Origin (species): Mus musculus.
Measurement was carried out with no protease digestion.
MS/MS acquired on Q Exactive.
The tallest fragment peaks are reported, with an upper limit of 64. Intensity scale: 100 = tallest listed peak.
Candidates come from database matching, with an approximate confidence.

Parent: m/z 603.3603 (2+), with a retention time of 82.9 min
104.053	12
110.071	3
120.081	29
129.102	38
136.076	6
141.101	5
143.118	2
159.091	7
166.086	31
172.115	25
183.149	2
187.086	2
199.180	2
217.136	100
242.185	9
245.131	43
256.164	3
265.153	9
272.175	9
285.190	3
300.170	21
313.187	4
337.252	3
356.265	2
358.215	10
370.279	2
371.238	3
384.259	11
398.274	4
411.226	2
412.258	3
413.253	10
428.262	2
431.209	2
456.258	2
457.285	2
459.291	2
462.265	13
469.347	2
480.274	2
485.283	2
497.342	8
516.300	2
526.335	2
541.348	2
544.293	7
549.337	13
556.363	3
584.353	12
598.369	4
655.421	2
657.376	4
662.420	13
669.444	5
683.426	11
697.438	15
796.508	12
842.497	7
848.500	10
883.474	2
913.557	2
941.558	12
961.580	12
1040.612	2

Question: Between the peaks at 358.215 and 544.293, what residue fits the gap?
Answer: The gap comes to 186.078. The residue that fits is tryptophan (W), residue mass 186.079.

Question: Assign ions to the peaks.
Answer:
m/z 217.136: a2
m/z 245.131: b2
m/z 166.086: y1
m/z 120.081: imm F
m/z 300.170: LW internal
m/z 662.420: y6
m/z 549.337: y5
m/z 104.053: imm M
m/z 961.580: y8
m/z 941.558: b8
m/z 384.259: KGVV internal
m/z 848.500: y7
m/z 358.215: b3
m/z 413.253: ILW internal
m/z 265.153: y2
m/z 272.175: LW-CO internal
m/z 242.185: LK internal
m/z 842.497: b7
m/z 159.091: imm W
m/z 544.293: b4
m/z 398.274: LKGV internal
m/z 657.376: b5
m/z 285.190: KGV internal
m/z 256.164: GVV internal
m/z 485.283: WLKG internal
m/z 516.300: a4
m/z 428.262: WLK internal
m/z 541.348: LWLK internal
m/z 526.335: ILWL internal

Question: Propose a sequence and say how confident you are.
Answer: MILWLKGVVF (confidence 99%)

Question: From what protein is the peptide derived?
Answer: Chloride intracellular channel protein 4 (Clic4, Q9QYB1), residues 43 to 52; number of other genes with the same peptide: 1.

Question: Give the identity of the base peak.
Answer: You are looking at a2 at m/z 217.136, which corresponds to the first 2 residues (MI), charge 1+, minus CO.